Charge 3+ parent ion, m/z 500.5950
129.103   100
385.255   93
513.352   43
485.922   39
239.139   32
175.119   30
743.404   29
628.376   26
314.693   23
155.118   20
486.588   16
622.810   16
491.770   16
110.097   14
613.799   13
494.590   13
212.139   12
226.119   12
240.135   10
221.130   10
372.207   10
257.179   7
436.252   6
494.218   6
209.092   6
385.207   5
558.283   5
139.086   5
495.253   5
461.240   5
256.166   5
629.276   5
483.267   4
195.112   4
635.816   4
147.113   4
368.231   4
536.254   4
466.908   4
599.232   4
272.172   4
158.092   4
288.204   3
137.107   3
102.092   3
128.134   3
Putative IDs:
1. [Delta:H(2)C(2)]-TKEDEKDDKPIR (confidence 85%)
Modified residues: an acetaldehyde adduct on the N-terminus; Calculated mass: 1498.7627 Da; Mass error: +0.3 ppm; Measured neutral mass: 1498.763 Da
Peak labels: 158.092 [y1-NH3] | 175.119 [y1] | 239.139 [b2-NH3] | 256.166 [b2] | 257.179 [y4++] | 288.204 [y2] | 314.693 [y5++] | 368.231 [y3-NH3] | 372.207 [y6++] | 385.207 [b3] | 385.255 [y3] | 436.252 [y7++] | 491.770 [y8-H2O++] | 494.218 [b8++] | 494.590 [p-H2O+++] | 513.352 [y4] | 558.283 [y9++] | 613.799 [y10-H2O++] | 622.810 [y10++] | 628.376 [y5] | 629.276 [b5] | 743.404 [y6]

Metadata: Taxon: Homo sapiens. Experimental condition: strain: HCT116; material: cells; genotype: PSMD6-EGFP-3xFLAG knock-in (homozygous); treatment: formaldehyde cross-linking 0.2%; extract: anti-FLAG pull-down, FLAG peptide elution. Proteolysis: trypsin. Mass spectrometer: Q Exactive. Fragmentation method: HCD.